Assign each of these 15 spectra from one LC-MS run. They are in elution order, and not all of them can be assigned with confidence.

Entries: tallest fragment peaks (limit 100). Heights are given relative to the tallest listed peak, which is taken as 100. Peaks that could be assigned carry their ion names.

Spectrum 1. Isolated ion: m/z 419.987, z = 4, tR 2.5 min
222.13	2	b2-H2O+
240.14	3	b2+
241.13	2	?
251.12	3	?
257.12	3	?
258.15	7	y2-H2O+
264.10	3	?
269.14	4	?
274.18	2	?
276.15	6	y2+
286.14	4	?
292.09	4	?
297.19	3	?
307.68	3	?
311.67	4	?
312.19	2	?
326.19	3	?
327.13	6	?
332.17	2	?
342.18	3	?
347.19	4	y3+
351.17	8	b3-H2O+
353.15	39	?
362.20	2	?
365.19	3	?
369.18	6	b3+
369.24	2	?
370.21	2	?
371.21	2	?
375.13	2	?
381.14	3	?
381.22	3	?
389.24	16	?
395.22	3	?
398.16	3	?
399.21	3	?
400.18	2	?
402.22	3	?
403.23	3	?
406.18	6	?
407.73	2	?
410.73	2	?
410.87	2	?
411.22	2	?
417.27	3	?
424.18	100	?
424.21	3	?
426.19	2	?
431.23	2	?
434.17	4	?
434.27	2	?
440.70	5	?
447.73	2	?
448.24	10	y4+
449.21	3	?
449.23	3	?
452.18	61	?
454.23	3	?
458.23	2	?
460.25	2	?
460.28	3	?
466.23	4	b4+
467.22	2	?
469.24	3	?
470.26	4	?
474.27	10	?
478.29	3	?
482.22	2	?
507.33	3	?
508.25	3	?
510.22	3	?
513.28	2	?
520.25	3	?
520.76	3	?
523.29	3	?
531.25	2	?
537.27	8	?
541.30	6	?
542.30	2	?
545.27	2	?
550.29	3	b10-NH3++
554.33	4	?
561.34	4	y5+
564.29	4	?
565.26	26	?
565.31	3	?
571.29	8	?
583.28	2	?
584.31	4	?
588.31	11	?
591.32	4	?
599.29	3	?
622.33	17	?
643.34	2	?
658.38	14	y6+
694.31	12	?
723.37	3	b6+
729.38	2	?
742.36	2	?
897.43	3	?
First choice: E(-h2o)KEPEKPAKPLTAEK [35%] / EKE(-h2o)PEKPAKPLTAEK [5%] / none of these [60%]
Positional isomers that this scan does not fully resolve.

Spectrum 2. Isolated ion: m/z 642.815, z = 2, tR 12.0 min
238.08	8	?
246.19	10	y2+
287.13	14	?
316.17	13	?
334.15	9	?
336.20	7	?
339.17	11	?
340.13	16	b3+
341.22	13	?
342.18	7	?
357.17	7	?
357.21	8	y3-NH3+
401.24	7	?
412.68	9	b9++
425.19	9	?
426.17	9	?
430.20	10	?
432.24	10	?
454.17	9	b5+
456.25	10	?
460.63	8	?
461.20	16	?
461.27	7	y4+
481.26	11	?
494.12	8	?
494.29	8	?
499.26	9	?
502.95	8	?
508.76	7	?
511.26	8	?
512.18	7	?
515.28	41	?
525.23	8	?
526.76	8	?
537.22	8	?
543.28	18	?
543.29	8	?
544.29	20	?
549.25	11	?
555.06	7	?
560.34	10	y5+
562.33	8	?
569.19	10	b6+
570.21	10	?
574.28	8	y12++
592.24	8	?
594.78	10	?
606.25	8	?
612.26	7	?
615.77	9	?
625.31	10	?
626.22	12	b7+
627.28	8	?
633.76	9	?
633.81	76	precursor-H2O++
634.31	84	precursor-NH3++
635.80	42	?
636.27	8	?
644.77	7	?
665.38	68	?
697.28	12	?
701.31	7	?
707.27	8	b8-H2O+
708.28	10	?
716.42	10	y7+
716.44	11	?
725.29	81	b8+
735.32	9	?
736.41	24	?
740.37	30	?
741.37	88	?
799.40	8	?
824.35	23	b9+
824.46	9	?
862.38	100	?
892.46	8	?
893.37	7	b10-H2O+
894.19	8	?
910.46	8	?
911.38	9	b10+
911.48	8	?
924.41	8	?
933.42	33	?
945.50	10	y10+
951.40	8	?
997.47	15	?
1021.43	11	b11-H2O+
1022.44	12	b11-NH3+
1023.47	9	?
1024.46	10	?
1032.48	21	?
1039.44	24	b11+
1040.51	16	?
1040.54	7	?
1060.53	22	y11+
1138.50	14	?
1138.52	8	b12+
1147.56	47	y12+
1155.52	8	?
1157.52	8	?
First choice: HSDGGDGVVSQVK [99%]

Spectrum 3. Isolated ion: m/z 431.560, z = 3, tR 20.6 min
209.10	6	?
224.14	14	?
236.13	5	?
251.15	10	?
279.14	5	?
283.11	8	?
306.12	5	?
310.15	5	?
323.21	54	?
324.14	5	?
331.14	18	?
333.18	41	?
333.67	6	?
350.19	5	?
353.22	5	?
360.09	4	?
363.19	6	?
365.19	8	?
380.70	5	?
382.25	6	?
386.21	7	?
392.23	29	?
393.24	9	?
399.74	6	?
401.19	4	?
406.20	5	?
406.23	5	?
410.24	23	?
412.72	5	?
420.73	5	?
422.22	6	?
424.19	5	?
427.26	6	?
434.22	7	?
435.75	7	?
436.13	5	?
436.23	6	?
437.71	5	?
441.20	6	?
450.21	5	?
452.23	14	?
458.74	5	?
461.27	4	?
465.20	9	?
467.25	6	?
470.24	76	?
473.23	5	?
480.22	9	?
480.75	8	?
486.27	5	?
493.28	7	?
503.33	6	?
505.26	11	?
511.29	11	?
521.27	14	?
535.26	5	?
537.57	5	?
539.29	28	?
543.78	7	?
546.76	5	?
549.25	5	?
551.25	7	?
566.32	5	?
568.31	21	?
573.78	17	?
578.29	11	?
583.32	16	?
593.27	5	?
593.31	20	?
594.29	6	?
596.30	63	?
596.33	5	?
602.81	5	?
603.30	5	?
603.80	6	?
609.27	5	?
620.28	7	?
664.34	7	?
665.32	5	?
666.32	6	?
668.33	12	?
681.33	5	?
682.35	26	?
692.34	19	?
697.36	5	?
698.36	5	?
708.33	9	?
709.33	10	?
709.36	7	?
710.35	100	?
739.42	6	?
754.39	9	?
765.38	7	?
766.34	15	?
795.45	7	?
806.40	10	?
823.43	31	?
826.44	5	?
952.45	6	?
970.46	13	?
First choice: unassigned

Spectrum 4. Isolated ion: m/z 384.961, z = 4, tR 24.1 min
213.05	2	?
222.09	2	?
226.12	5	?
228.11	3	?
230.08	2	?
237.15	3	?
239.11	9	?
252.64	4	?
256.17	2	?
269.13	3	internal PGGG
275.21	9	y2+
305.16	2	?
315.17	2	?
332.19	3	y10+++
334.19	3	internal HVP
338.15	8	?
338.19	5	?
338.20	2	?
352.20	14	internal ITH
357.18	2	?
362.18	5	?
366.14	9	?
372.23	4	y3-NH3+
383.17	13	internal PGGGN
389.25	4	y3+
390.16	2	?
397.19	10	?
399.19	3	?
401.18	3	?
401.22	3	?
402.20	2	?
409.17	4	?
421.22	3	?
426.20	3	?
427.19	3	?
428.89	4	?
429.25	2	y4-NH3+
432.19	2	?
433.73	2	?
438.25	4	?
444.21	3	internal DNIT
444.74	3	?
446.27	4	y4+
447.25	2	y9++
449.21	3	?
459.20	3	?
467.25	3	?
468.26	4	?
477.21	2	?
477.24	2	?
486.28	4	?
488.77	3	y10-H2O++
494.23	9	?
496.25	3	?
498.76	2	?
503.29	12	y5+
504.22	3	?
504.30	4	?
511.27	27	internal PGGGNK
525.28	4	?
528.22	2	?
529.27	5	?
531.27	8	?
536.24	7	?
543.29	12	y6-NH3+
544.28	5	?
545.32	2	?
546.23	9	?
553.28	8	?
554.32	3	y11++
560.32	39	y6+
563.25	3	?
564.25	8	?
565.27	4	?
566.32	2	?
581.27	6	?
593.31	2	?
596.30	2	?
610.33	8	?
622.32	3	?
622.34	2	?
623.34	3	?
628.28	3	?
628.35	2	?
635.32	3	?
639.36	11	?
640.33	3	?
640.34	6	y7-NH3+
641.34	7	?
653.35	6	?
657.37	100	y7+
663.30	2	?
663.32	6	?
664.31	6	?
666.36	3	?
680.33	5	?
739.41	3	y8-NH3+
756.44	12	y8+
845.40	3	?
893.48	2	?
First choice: SLDNITHVPGGGNKK [99%]

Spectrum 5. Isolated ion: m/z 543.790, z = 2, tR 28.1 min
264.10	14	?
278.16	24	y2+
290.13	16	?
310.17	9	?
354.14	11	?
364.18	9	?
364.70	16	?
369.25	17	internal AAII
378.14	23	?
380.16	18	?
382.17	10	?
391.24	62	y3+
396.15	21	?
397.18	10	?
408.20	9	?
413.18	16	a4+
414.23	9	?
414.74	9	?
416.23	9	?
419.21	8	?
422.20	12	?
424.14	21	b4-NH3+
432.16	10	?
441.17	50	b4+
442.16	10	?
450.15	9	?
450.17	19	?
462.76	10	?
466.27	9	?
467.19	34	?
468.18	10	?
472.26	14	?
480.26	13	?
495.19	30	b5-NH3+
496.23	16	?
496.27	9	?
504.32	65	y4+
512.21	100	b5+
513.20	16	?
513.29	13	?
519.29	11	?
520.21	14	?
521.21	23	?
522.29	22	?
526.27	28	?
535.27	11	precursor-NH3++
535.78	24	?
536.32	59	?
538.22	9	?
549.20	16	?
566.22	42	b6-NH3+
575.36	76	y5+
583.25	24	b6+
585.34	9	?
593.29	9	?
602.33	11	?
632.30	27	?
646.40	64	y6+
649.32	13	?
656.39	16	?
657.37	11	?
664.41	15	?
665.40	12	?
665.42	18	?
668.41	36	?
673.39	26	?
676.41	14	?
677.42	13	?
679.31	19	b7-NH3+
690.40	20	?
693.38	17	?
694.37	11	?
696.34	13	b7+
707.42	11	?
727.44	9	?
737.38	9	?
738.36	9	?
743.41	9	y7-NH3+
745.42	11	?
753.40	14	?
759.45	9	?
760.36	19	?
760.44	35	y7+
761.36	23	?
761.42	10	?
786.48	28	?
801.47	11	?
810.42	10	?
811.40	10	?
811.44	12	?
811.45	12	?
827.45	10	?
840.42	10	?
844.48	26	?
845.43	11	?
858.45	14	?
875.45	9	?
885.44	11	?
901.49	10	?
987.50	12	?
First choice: (pyro)-ETNNAAIIMK [75%] / none of these [25%]

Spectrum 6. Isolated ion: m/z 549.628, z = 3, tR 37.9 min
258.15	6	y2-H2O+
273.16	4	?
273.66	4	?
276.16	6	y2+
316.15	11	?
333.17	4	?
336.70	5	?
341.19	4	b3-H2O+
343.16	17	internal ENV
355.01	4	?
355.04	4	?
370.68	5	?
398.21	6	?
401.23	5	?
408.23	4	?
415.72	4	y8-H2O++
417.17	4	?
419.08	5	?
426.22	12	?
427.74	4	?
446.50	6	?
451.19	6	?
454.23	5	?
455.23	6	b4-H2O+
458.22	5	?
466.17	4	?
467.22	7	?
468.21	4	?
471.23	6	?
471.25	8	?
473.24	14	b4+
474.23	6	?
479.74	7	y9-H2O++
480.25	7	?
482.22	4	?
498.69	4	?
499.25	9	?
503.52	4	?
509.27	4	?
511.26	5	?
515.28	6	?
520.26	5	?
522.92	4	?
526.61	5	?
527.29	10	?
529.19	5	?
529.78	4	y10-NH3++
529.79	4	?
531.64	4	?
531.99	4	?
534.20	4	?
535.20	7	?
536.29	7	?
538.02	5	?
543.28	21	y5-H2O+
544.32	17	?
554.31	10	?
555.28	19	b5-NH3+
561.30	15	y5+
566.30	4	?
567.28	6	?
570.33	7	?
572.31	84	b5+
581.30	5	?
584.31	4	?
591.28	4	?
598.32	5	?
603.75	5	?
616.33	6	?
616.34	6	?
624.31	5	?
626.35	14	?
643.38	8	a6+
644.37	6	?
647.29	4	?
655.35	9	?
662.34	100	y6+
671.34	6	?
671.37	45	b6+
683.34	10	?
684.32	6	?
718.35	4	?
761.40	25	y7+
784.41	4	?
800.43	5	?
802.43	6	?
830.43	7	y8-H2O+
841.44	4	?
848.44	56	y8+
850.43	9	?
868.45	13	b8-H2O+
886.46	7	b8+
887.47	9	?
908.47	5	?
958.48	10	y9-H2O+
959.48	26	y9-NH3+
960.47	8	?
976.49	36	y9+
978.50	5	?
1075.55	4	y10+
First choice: TKENVVQSVTS(fo)VAEK [85%] / none of these [15%]

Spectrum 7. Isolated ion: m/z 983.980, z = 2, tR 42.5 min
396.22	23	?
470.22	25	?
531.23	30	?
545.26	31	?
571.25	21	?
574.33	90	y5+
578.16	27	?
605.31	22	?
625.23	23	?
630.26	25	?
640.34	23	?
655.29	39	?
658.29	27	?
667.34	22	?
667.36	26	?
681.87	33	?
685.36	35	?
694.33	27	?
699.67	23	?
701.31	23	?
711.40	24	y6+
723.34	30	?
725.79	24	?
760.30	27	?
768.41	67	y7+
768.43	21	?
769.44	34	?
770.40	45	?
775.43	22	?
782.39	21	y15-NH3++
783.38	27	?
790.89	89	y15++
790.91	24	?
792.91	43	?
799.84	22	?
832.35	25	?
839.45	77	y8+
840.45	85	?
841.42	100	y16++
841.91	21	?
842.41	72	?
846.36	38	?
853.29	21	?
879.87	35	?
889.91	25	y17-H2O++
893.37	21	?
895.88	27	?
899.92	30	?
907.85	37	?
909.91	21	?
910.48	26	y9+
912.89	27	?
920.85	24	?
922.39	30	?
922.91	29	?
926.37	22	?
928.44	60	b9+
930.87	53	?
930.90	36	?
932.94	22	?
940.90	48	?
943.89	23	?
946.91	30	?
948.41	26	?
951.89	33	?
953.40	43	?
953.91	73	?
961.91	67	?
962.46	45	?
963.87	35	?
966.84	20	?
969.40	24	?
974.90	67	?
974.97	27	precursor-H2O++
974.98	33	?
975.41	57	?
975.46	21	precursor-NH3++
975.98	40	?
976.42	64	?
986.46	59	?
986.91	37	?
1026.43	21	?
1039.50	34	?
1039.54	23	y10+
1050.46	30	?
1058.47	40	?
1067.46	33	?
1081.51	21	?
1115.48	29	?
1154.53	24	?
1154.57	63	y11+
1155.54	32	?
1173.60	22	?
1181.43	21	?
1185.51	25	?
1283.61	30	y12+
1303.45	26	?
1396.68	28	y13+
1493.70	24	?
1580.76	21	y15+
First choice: IGDTPSLEDEAAGHVTQAR [99%]

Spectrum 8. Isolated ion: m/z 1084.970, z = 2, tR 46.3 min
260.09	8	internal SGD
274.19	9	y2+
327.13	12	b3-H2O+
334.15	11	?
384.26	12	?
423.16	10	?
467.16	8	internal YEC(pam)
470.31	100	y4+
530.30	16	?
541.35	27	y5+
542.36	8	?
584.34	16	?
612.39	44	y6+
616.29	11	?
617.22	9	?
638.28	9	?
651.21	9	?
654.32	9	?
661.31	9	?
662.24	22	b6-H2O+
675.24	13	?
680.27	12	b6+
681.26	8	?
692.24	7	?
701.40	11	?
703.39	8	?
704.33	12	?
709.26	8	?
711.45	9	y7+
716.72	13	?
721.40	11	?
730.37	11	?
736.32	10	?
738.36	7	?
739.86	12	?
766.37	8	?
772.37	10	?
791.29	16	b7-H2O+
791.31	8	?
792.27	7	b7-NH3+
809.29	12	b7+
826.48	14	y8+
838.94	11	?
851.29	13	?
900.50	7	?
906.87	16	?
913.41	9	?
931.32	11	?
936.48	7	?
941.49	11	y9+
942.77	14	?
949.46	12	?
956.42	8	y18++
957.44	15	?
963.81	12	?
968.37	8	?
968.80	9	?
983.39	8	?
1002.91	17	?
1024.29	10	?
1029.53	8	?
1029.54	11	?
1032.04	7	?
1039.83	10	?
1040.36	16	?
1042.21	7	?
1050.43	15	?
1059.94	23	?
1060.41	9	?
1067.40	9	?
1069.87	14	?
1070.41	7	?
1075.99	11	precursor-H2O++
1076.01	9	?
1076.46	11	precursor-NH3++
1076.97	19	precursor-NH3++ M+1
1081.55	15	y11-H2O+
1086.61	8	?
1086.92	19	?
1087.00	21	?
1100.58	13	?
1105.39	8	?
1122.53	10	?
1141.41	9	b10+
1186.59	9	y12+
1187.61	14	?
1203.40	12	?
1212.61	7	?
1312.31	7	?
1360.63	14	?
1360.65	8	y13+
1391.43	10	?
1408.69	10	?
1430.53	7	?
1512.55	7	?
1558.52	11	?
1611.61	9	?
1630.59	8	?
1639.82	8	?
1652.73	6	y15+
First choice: EQSGDYEC(pam)SASN(deam)DVAAPVVR [98%]

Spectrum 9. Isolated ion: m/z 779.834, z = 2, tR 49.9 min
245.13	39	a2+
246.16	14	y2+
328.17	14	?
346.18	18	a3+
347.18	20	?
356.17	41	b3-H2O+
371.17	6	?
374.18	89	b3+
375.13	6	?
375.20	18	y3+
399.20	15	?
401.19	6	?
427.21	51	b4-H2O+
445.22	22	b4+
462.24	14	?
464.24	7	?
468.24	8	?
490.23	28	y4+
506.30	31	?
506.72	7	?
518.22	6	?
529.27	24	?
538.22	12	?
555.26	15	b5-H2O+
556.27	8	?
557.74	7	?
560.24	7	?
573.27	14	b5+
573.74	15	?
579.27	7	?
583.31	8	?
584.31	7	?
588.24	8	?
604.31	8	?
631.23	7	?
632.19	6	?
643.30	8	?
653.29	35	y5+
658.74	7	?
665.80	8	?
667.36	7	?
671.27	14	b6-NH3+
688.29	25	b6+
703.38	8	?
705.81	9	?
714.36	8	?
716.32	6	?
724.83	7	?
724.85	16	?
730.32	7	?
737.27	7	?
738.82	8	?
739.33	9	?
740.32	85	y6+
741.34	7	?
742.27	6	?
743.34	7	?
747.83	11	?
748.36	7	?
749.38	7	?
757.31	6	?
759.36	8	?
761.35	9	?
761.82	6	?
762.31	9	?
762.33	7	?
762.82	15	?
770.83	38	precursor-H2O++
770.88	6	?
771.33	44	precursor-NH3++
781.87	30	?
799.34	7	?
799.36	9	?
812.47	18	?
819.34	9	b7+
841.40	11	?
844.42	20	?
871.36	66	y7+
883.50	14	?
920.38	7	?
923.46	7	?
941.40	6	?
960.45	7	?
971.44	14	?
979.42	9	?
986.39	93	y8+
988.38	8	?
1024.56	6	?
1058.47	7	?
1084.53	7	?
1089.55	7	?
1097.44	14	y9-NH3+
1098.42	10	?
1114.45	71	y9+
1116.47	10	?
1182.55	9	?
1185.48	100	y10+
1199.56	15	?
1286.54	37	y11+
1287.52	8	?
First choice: (fo)-MLTAQDMSYDEAR [85%] / none of these [15%]

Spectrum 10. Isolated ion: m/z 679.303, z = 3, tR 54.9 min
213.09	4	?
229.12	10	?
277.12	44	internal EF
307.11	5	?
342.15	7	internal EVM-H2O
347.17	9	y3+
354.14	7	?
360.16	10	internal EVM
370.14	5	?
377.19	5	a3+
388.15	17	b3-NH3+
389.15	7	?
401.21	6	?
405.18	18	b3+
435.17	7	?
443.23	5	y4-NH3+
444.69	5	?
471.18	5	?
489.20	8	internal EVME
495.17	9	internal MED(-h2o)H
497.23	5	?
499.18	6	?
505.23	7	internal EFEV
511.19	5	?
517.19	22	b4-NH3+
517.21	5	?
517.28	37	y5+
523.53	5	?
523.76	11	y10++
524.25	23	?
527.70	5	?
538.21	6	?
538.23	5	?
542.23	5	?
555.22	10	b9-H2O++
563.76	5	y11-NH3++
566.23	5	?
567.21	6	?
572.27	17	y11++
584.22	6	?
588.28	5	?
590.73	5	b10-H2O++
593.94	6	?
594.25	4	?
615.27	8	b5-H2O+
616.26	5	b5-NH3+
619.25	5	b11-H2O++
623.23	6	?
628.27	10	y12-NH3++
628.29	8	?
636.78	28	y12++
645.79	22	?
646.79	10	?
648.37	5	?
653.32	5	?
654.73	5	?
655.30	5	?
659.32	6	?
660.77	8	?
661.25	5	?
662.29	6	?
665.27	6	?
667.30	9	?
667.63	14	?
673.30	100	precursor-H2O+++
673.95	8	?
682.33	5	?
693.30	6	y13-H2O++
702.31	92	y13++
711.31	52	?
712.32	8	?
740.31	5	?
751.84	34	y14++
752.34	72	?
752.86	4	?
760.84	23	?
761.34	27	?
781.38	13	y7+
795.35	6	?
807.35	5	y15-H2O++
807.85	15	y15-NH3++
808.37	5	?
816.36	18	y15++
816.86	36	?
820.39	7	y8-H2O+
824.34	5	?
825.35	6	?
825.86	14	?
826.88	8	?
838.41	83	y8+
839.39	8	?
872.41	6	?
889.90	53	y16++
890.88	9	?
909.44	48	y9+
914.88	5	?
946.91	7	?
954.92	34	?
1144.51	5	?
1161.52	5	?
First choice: QEFEVMED(-h2o)HAGTYGLGDR [60%] / QEFEVME(-h2o)DHAGTYGLGDR [25%]
Positional isomers that this scan does not fully resolve.

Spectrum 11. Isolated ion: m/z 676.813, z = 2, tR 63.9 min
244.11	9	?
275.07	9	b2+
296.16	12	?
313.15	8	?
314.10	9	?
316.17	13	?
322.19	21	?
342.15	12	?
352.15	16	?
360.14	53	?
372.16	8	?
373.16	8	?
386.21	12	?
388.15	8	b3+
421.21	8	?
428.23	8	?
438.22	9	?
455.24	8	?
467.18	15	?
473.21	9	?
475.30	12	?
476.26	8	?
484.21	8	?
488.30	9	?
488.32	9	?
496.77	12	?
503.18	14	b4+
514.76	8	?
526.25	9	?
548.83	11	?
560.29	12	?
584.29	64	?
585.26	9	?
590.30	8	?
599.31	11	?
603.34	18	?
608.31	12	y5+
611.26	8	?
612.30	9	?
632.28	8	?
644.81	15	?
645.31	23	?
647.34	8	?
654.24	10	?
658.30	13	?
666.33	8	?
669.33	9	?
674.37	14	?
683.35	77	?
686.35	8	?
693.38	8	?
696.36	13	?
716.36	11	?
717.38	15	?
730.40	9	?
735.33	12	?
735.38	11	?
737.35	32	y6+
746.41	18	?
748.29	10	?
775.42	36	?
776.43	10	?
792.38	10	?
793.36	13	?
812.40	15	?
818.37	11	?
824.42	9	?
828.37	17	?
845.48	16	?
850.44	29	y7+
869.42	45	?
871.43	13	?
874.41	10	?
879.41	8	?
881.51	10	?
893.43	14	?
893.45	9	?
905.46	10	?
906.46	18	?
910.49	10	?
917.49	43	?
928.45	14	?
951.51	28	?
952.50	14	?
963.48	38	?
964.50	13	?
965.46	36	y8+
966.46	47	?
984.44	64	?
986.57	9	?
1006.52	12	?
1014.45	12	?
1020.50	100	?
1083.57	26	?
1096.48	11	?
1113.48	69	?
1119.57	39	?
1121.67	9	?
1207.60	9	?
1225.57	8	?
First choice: (fo)-DMIDLEANFEK [35%] / none of these [65%]

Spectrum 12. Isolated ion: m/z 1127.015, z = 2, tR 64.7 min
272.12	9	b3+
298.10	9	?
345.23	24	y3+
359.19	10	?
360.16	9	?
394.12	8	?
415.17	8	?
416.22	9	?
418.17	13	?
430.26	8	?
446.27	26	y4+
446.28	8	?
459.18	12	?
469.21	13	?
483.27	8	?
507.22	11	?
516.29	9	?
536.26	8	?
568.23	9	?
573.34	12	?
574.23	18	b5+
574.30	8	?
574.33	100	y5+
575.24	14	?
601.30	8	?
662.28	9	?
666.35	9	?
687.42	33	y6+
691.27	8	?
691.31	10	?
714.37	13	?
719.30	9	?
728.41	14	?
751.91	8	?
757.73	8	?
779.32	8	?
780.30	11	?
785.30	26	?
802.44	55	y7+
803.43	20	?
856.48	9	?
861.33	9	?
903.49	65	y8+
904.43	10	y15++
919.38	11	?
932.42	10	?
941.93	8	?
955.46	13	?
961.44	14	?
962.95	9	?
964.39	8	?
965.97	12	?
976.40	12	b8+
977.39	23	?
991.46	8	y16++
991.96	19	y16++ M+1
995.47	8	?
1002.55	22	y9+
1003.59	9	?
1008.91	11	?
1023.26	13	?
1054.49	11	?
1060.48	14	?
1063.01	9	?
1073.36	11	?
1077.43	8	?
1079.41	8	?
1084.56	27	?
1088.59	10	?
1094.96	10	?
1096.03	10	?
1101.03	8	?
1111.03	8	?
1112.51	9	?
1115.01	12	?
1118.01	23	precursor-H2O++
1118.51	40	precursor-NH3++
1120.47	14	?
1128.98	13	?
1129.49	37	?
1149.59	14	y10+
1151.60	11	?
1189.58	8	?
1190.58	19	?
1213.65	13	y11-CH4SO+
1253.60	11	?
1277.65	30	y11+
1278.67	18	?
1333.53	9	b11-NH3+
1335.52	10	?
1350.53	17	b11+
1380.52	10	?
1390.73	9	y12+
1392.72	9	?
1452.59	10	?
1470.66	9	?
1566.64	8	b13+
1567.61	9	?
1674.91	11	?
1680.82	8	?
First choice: GDVC(pam)QDC(pam)IQM(ox)VTDIQTAVR [99%]

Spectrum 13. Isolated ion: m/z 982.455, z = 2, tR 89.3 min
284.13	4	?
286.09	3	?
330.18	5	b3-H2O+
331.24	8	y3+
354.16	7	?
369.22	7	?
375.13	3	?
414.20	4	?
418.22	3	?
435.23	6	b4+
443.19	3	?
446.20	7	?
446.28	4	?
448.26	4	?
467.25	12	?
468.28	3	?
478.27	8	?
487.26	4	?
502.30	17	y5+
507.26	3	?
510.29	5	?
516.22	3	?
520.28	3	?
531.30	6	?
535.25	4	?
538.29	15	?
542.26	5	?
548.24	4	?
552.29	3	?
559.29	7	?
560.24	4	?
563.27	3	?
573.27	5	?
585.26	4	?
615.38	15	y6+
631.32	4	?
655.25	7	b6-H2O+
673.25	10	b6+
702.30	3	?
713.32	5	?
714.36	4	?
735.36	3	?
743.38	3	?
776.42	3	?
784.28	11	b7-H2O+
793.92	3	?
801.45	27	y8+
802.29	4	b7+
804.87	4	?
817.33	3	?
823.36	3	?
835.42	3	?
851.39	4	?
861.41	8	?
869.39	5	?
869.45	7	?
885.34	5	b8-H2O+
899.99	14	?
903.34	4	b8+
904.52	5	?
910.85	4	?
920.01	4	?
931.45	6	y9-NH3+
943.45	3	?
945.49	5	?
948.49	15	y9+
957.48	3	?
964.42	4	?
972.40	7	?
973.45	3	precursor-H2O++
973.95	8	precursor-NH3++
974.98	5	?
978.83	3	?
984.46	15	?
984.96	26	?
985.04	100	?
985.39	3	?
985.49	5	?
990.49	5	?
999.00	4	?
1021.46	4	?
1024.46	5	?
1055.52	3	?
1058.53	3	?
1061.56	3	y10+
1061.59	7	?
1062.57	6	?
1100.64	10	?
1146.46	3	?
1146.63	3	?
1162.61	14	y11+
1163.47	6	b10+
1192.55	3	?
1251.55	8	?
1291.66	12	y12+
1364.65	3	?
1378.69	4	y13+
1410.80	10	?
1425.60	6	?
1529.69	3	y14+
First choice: FSLSC(triox)SETLM(ox)GELGNIAK [90%]

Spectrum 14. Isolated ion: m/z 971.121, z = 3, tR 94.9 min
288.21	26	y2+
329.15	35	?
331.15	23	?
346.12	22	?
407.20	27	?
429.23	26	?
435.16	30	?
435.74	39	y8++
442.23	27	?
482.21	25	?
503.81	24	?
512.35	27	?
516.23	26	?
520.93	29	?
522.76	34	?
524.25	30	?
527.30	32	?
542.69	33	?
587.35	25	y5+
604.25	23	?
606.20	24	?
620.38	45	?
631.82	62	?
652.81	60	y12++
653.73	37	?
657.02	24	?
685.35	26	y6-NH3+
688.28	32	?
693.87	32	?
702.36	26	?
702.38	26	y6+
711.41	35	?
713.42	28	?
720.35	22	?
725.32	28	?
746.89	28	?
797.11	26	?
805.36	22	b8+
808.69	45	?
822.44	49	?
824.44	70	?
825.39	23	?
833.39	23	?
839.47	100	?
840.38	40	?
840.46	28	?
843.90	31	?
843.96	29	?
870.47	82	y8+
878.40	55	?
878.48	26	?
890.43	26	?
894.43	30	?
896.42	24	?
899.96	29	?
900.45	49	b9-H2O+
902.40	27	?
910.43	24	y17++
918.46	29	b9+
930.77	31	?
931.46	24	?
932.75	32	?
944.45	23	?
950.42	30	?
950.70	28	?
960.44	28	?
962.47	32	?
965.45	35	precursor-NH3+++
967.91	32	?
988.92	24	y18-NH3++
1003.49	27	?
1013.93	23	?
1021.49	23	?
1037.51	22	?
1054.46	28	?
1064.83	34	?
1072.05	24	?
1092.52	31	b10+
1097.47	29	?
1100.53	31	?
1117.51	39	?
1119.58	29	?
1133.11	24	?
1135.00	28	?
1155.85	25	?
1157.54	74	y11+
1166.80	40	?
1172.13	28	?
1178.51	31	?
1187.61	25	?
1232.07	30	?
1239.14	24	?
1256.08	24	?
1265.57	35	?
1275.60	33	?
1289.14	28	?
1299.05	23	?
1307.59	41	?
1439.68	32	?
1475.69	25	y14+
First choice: VPSSYAEALC(pam)GLC(pam)GNFN(deam)GDPADDLALR [80%] / none of these [20%]

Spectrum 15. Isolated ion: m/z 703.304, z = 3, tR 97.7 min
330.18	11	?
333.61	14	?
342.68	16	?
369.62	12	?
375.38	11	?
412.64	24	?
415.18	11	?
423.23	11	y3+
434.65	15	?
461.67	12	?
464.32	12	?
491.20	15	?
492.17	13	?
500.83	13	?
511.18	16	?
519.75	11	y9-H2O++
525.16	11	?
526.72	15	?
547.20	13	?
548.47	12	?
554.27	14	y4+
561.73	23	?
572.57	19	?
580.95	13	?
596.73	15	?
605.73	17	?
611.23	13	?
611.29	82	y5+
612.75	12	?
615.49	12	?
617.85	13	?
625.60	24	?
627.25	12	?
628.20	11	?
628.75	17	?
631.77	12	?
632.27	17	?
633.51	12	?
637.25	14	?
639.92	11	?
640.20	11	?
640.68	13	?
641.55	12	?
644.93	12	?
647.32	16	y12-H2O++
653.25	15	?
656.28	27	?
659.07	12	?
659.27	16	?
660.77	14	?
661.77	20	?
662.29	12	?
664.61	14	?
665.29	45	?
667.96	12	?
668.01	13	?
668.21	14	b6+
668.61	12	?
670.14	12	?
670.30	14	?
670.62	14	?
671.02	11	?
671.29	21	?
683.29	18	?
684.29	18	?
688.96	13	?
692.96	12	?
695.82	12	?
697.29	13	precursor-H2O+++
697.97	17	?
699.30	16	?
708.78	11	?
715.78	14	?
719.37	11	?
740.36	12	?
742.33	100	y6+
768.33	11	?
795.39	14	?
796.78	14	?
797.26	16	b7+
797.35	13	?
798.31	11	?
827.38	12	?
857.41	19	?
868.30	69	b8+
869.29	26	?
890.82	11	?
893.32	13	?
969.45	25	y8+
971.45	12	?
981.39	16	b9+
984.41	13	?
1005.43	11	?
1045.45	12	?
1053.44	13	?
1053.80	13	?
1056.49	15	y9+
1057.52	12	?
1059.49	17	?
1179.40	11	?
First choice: VPSTETEALASNLMGMFEK with an iron(III) ion in place of three protons (+52.911 Da) (unlocalised) [90%]

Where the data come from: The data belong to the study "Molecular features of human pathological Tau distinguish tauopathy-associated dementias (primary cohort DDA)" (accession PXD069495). The sample is from Homo sapiens. Pathological Tau was isolated from post-mortem brains of people with different tauopathies (Alzheimer disease, familial AD, chronic traumatic encephalopathy, corticobasal degeneration, Pick's disease, progressive supranuclear palsy, dementia with Lewy bodies) and healthy controls to map disease-specific post-translational modifications. This subset holds data-dependent acquisition runs of sarkosyl-insoluble Tau fractions from Alzheimer disease and chronic traumatic encephalopathy cases. Enzyme: trypsin. Measurements were performed with timsTOF Pro as the instrument.